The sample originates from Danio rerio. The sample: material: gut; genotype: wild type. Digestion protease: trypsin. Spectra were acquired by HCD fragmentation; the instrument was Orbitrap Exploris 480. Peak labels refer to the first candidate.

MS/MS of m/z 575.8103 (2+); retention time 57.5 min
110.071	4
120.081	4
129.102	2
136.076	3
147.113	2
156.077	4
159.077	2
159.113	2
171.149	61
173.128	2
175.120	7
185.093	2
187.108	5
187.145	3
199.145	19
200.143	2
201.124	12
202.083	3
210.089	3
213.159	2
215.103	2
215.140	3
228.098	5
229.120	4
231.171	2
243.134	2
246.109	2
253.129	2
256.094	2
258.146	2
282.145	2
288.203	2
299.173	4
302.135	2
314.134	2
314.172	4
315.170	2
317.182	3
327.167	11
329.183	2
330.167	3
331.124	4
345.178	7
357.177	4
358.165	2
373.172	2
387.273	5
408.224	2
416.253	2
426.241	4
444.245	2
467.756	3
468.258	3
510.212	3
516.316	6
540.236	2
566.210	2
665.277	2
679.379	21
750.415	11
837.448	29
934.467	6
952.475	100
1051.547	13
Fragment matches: 952.475 y8 | 171.149 a2 | 837.448 y7 | 679.379 y5 | 199.145 b2 | 1051.547 y9 | 201.124 internal-EV-CO | 750.415 y6 | 175.120 y1 | 516.316 y4 | 934.467 y8-H2O | 187.108 internal-VD-CO | 387.273 y3 | 314.172 b3 | 229.120 internal-EV | 136.076 Imm-Y | 373.172 internal-VDSA | 215.103 internal-VD | 302.135 internal-VDS | 159.077 internal-SA | 213.159 internal-VI | 288.203 y2
Leading candidate: VVDSAYEVIR [confident]
Calculated monoisotopic mass: 1149.6030 Da
Error: +2.7 ppm
Intensity explained: 72%
Backbone bonds with an ion: 9 of 9
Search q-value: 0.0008
Source protein: L-lactate dehydrogenase B-B chain (ldhbb, Q6DGK2)
Protein positions: 235-244
Organism: Danio rerio
Measured neutral mass: 1149.606 Da